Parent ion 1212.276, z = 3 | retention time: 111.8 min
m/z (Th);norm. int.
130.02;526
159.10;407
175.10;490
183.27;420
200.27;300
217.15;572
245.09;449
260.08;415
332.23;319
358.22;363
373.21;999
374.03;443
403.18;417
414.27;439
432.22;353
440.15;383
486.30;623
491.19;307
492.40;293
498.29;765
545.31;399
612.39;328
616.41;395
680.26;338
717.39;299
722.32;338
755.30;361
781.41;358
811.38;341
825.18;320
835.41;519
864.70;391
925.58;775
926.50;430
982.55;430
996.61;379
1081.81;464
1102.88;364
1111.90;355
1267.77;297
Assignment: MQLLWYPATTWDTSLPSFAENADAPVLAIDAVK
Probability: 90%
Other possibilities: -
PTMs: none | Elemental formula: C168H252N38O50S | Theoretical neutral mass: 3633.8065 Da | Measured neutral mass: 3633.806 Da | Stretches of unproven order: M1-Q2, W5-Y6, P7-D23, P25-L27, D30-K33
Annotated peaks: 159.10 = W immonium; 260.08 = b2; 373.21 = b3; 432.22 = y4; 486.30 = b4; 545.31 = y5; 616.41 = y6; 835.41 = b6; 925.58 = y9; 926.50 = y9 M+1; 996.61 = y10

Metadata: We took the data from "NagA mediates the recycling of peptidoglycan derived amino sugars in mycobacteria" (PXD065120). Species sampled: Mycolicibacterium smegmatis. Protease used: trypsin. Instrument | Orbitrap Fusion. The fragment scans are low resolution (about ±0.5 m/z).